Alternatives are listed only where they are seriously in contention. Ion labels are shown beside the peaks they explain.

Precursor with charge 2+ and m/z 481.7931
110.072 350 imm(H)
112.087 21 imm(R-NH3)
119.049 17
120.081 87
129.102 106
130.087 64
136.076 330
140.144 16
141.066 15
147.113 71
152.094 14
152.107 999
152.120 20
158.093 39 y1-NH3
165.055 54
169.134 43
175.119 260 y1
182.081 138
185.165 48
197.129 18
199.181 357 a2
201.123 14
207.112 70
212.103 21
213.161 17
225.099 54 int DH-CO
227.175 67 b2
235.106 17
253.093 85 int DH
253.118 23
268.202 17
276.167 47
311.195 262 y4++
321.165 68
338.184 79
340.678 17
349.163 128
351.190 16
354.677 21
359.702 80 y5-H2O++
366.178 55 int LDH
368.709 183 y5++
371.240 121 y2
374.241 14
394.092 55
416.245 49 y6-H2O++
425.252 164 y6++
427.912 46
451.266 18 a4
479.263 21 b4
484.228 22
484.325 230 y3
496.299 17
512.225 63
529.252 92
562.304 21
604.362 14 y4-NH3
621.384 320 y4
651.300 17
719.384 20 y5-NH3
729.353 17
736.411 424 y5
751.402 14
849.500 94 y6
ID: LLDHLK(cr)R
Match probability: 99%
Mods: crotonylation on K6 | Elemental formula: C44H75N13O11 | Mass error: +0.8 ppm | Cleavages seen: 6 of 6 | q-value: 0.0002 | Source protein: ATP-dependent RNA helicase DeaD (deaD, Q8XA87) | Observed mass: 961.572 Da

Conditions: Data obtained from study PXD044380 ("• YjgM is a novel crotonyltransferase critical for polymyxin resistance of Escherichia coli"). This one is from Escherichia coli. Experimental condition: material: whole-cell protein; genotype: wild type; extract: crotonyl-lysine peptide enrichment. The peptides result from digestion with trypsin. Acquisition: HCD on Q Exactive.